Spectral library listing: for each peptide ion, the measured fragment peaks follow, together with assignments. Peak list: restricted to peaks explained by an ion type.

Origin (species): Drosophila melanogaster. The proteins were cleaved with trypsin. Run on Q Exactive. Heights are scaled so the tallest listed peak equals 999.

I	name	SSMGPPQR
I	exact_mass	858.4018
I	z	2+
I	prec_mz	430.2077
60.045(119) a1|70.066(105) imm. P|104.053(999) imm. M|127.087(42) internal GP-CO|147.076(287) a2|155.082(36) internal GP
157.061(40) b2-H2O|175.071(253) b2|175.119(106) y1|189.069(55) internal MG|191.084(80) internal SM-CO|219.080(33) internal SM
226.118(29) internal PQ|249.145(404) y4^2+|277.656(39) y5^2+|288.101(112) b3-H2O|343.176(37) y6^2+|363.132(31) b4
400.229(194) y3|480.257(41) y4-NH3|497.282(500) y4|554.304(853) y5|685.344(206) y6
Certainty: near certain, 99%